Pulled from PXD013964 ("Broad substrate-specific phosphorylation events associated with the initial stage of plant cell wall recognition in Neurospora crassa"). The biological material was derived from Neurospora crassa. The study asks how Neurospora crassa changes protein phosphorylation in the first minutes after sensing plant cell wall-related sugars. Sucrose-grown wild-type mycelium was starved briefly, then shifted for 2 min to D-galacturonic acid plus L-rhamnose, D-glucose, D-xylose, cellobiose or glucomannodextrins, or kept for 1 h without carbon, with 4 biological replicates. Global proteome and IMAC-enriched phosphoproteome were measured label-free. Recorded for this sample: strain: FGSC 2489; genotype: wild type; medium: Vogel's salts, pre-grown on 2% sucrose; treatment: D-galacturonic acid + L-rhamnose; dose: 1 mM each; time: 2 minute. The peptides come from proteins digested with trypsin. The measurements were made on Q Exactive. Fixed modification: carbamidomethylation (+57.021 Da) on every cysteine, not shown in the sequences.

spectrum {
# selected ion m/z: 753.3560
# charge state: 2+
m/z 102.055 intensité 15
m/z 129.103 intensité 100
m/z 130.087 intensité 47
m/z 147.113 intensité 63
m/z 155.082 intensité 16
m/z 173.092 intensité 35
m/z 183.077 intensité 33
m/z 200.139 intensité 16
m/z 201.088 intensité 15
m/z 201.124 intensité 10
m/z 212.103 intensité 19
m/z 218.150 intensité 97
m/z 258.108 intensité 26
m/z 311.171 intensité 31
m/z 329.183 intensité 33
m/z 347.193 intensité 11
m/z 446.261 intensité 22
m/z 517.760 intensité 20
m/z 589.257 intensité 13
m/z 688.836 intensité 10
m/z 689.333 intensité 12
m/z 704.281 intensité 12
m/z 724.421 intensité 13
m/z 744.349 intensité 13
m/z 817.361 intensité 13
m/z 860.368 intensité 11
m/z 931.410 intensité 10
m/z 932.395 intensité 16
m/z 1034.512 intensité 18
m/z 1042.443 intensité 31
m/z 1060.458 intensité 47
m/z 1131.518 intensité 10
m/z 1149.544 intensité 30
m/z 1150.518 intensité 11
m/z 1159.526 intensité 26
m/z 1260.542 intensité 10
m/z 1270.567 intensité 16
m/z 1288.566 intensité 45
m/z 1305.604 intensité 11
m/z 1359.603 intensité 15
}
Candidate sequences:
1. EAGVDTSREDVEAK [0.99]
Mods: none
Elemental formula: C60H100N18O27
Calculated monoisotopic mass: 1504.7005 Da
Precursor mass error: -2.0 ppm
Backbone bonds with an ion: 9 of 13
Protein's organism: Neurospora crassa
Precursor neutral mass: 1504.697 Da
Fragment ions:
a1: 102.055
y1-H2O: 129.103
y1-NH3: 130.087
y1: 147.113
a2: 173.092
b2-H2O: 183.077
y2-H2O: 200.139
b2: 201.088
y2-NH3: 201.124
y2: 218.150
b3: 258.108
y3-H2O: 329.183
y3: 347.193
y4: 446.261
y9^2+: 517.760
y13^2+: 688.836
y13^2+ M+1: 689.333
p-H2O^2+: 744.349
y9: 1034.512
b10-H2O: 1042.443
b10: 1060.458
y10-H2O: 1131.518
y10: 1149.544
b11: 1159.526
b12-H2O: 1270.567
b12: 1288.566
b13: 1359.603